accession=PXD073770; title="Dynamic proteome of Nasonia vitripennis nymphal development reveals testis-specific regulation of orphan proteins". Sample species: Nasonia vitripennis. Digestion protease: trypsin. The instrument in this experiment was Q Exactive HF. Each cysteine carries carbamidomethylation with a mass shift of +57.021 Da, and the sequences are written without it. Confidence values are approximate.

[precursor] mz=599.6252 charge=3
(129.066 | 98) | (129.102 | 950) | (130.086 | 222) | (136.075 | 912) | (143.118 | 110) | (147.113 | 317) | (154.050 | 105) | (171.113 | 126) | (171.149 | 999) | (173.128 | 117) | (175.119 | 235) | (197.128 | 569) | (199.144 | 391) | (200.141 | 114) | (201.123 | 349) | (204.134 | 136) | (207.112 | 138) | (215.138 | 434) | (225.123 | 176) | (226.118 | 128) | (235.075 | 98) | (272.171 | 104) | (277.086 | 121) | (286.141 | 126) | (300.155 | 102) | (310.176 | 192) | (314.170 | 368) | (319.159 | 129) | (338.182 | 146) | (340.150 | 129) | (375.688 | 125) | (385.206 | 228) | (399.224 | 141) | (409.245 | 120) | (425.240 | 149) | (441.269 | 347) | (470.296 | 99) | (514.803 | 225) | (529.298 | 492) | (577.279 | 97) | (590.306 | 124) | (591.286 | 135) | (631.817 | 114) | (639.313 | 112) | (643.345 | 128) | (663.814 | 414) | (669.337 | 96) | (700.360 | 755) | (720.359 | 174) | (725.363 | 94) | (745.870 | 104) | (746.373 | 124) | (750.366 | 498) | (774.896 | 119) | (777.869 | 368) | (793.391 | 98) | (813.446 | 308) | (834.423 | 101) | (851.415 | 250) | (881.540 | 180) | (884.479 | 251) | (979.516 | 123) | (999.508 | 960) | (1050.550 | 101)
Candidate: ELDIM(+15.99)EAKTPEDVYK (0.99)
Modifications: oxidation on M5 | Chemical formula: C78H125N17O29S | Precursor mass error: -0.7 ppm | Backbone bonds with an ion: 12 of 14 | Protein: 26S proteasome non-ATPase regulatory subunit 2 (100121377, A0A7M7GEY0) | Measured neutral mass: 1795.854 Da | Stretches of unproven order: P10-D12
Marked peaks: 129.102 y1-H2O | 136.075 immonium Y | 750.366 y6 | 215.138 a2 | 663.814 y11^2+ | 777.869 y13^2+ | 147.113 y1 | 851.415 y7 | 130.086 y1-NH3 | 310.176 y2 | 225.123 b2-H2O | 720.359 y12^2+ | 340.150 b3-H2O | 375.688 y6^2+ | 590.306 y10^2+ | 746.373 y13-CH4SO^2+ isotope | 979.516 y8 | 409.245 y3 | 631.817 y11-CH4SO^2+ | 745.870 y13-CH4SO^2+ | 1050.550 y9 | 834.423 y14^2+